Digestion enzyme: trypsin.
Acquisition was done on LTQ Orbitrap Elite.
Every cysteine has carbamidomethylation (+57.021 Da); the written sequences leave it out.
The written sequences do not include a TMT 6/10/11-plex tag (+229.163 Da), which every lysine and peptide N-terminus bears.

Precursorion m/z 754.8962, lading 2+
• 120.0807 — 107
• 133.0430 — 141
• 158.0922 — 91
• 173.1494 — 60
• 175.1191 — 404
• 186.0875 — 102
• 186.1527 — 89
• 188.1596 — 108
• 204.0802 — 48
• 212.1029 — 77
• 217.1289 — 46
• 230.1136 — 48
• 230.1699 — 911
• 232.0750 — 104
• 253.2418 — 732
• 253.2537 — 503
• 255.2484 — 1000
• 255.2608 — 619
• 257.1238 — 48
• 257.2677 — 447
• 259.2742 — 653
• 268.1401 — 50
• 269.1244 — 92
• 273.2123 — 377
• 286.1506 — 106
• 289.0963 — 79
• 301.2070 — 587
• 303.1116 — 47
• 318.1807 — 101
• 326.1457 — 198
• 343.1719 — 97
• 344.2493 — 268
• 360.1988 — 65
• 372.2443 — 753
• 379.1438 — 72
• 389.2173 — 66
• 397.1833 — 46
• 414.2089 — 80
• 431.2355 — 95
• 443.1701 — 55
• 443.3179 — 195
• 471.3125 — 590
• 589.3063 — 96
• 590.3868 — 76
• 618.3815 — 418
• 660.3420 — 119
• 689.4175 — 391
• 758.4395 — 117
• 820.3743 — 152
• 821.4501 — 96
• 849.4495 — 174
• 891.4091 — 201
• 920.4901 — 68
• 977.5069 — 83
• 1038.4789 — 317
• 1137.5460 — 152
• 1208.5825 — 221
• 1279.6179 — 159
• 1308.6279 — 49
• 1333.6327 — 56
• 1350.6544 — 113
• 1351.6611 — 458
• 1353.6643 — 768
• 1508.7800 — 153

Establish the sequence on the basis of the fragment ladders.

Since the precursor at m/z 754.8962 has charge 2+, its neutral mass is 1507.778 Da.

y ladder from the C-terminus, baseline water + proton = 19.018:
y1 175.1191: +156.1013 = R
y3 360.1988: +185.0797 = maybe A + N, or G + Q; order not shown
y4 431.2355: +71.0367 = A
y6 589.3063: +158.0708 = maybe A + S, or G + T; order not shown
y7 660.3420: +71.0357 = A
y8 820.3743: +160.0323 = C(+57.02)
y9 891.4091: +71.0348 = A
y10 1038.4789: +147.0698 = F
y11 1137.5460: +99.0671 = V
y12 1208.5825: +71.0365 = A
End of the y ladder to MH+: 300.20 = A with the terminal +229.16

b series, read from the N-terminus, beginning at a proton (1.007):
b1 301.2070: +300.1997 = A with the terminal +229.16
b2 372.2443: +71.0373 = A
b3 471.3125: +99.0682 = V
b4 618.3815: +147.0690 = F
b5 689.4175: +71.0360 = A
b6 849.4495: +160.0320 = C(+57.02)
b7 920.4901: +71.0406 = A
b8 977.5069: +57.0168 = G

From b 977.5069, y 431.2355 and the neutral mass: 101.05 = T

Putting the steps together: AAVFACAGTA{185.0797}R. This is not a full sequence.

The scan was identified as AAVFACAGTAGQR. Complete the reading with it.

The gap of 185.0797 is GQ, calculated 185.080.
Calculated mass 1507.777 Da; observed 1507.778 Da.

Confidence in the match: 0.99
Interpreted peaks:
120.0807: immonium F
133.0430: immonium C(cam)
158.0922: y1-NH3
175.1191: y1
186.0875: int(GQ)
204.0802: int(AC-CO)
212.1029: int(AGT-H2O)
230.1136: int(AGT)
230.1699: cleaved tag
232.0750: int(AC)
257.1238: int(AGQ)
273.2123: a1
286.1506: y2-NH3
289.0963: int(CAG)
301.2070: b1
303.1116: int(ACA)
318.1807: int(AVF)
343.1719: y3-NH3
344.2493: a2
360.1988: y3
372.2443: b2
379.1438: int(FAC)
389.2173: int(AVFA)
414.2089: y4-NH3
431.2355: y4
443.3179: a3
471.3125: b3
589.3063: y6
590.3868: a4
618.3815: b4
660.3420: y7
689.4175: b5
820.3743: y8
821.4501: a6
849.4495: b6
891.4091: y9
920.4901: b7
977.5069: b8
1038.4789: y10
1137.5460: y11
1208.5825: y12
1508.7800: parent